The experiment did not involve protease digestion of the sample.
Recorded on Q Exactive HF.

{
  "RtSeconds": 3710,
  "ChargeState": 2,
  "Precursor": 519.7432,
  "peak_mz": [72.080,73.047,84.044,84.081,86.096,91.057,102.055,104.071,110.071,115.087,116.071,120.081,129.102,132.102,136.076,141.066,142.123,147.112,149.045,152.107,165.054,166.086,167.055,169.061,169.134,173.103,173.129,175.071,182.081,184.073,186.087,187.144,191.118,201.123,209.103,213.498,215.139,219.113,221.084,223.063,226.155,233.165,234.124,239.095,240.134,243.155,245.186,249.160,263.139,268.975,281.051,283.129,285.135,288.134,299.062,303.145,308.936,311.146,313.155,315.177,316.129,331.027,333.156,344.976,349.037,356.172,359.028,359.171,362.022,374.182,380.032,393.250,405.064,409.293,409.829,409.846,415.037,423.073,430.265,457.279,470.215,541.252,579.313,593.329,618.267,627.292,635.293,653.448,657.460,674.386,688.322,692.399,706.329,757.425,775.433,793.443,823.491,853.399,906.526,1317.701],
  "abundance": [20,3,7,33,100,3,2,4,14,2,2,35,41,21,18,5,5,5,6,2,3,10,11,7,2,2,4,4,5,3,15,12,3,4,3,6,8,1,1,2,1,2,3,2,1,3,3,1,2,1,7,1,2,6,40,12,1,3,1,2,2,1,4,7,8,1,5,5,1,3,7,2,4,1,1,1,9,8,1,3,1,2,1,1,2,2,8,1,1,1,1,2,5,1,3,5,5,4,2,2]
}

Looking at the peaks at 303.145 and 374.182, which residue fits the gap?
Gap 71.037: alanine (A), residue mass 71.037.

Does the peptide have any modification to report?
No, there is none to report.

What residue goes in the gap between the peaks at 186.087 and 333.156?
That is a gap of 147.069, so it matches phenylalanine (F) (residue mass 147.068).

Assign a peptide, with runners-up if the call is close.
- ANFANFAHF [secure, 99%]

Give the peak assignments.
110.071: imm(H), 120.081: imm(F), 166.086: y1+, 169.061: b2-NH3+, 186.087: b2+, 285.135: y2-H2O+, 303.145: y2+, 316.129: b3-NH3+, 333.156: b3+, 356.172: y3-H2O+, 374.182: y3+, 618.267: y5-NH3+, 635.293: y5+, 706.329: y6+, 853.399: y7+

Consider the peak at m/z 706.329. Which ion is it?
For m/z 706.329, the assignment is y6+: the last 6 residues (ANFAHF), charge 1+.

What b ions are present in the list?
b2 and b3.

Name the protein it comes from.
Arf-GAP domain and FG repeat-containing protein 1 (AGFG1, P52594, Homo sapiens), residues 219 to 227.

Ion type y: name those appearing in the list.
y1, y2, y3, y5, y6 and y7.